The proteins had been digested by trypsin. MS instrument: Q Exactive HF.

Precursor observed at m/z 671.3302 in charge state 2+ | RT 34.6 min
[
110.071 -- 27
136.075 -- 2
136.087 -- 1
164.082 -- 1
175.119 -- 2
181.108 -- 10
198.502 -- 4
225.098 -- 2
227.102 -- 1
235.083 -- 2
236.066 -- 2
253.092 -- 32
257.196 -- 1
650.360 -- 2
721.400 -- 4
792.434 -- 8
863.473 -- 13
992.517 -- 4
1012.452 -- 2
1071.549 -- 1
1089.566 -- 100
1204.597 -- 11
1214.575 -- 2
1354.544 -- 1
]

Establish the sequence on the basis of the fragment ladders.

The precursor has m/z 671.3302 and charge 2+, which gives a neutral mass of 1340.646 Da.

With water plus a proton (19.018) as the starting point, the y ladder from the C-terminus reads:
y1 175.119: +156.101 = R
y? 650.360: +475.241 = a gap of unknown composition
y? 721.400: +71.040 = A
y? 792.434: +71.034 = A
y? 863.473: +71.039 = A
y? 992.517: +129.044 = E
y? 1089.566: +97.049 = P
y? 1204.597: +115.031 = D
What is left from the last y ion to MH+: 137.06 = H

From these steps alone: HDPEAAA[475.241 Da]R.

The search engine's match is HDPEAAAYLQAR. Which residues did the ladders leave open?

The gap of 475.241 is YLQA, calculated 475.243.
Total: 1340.647 Da calculated, 1340.646 Da from the precursor.

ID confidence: 0.99
Assigned peaks: imm(H) 110.071, imm(Y) 136.075, y1 175.119, a2 225.098, internal PE 227.102, b2-H2O 235.083, b2 253.092, y5 650.360, y6 721.400, y7 792.434, y8 863.473, y9 992.517, y10-H2O 1071.549, y10 1089.566, y11 1204.597